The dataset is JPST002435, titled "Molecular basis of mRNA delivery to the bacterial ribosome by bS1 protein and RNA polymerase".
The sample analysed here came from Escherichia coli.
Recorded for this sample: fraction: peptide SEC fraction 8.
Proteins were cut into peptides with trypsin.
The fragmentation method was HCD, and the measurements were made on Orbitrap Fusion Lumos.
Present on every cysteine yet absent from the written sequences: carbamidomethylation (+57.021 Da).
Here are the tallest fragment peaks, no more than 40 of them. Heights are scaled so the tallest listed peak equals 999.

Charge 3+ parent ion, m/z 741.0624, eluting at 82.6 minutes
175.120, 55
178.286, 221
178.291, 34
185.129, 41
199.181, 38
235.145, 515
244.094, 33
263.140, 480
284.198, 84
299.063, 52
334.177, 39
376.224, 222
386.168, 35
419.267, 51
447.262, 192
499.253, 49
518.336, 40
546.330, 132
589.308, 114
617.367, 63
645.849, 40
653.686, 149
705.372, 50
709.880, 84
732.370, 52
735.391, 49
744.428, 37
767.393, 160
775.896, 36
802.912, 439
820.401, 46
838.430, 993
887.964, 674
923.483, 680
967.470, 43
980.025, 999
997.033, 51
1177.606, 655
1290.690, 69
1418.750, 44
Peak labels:
y1 +R 175.120
y5 705.372
y6 +D 820.401
y7 +F 967.470
y9 +PL 1177.606
y9++ 589.308
y10 +L 1290.690
y10++ 645.849
y11 +Q 1418.750
y11++ 709.880
y12++ +D 767.393
y13++ +A 802.912
y14++ +A 838.430
y15++ +V 887.964
y16++ +A 923.483
y17++ +L 980.025
y17+++ 653.686
b2 +YV 263.140
b3 +L 376.224
b4 +A 447.262
b5 +V 546.330
b6 +A 617.367
a2 235.145
a4 419.267
a5 518.336
p-NH3+++ 735.391
internal LA 185.129
internal DQ 244.094
internal VLA 284.198
internal AADQ 386.168
Proposed sequence: YVLAVAADQLPLFDELCKR
Chance of being right: 99%
Modified residues: only the fixed ones; Molecular formula: C101H161N25O29S; Calculated mass: 2220.1613 Da; Precursor mass error: +1.8 ppm; Matched intensity: 92%; Cleavages seen: 13 of 18; Protein match: Phosphoribosylformylglycinamidine synthase (purL, Q8XA46); Location: 551-569; Taxon: Escherichia coli; Precursor neutral mass: 2220.165 Da; Order taken from the database: Y1-V2, P11-L12, E15-K18